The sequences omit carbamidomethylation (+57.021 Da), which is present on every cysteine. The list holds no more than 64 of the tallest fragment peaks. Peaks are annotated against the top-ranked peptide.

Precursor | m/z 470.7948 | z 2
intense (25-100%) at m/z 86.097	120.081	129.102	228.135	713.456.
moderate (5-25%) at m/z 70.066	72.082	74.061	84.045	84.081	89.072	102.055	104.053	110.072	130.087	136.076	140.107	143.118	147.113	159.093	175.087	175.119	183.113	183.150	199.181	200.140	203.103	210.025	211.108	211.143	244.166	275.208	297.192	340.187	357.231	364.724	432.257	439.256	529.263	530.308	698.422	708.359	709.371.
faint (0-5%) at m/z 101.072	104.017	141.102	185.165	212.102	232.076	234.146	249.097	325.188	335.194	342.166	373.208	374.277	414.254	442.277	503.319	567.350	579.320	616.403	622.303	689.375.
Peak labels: 147.11 y1+ | 275.21 y2+ | 374.28 y3+ | 503.32 y4+ | 616.40 y5+ | 713.46 y6+ | 357.23 y6++ | 414.25 y7++ | 228.14 b2+ | 325.19 b3+ | 129.10 y1-H2O+ | 130.09 y1-NH3+ | 211.11 b2-NH3+ | 200.14 a2+ | 297.19 a3+ | 183.15 internal PL-CO | 211.14 internal PL | 212.10 internal NP | 340.19 internal PLE | 439.26 internal PLEV | 567.35 internal PLEVK | 70.07 imm. P | 72.08 imm. V | 84.05 imm. E-H2O | 84.08 imm. K-NH3 | 86.10 imm. L/I | 102.06 imm. E
Peptide matches:
1. LNPLEVKK (99%)
Modified residues: none | Intensity explained: 56% | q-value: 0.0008 | Protein's organism: Ectocarpus siliculosus | Neutral mass: 939.575 Da

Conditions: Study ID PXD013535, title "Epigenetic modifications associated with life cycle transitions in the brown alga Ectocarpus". Species of origin: Ectocarpus siliculosus. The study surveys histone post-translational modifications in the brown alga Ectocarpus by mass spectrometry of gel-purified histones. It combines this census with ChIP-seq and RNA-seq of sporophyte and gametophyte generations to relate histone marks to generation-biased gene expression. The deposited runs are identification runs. Sample details: strain: Ec32; material: histones from isolated nuclei; extract: acid-extracted histones, SDS-PAGE gel band, protease digest. Proteolysis: trypsin. How were the spectra acquired? On Q Exactive HF-X, using HCD.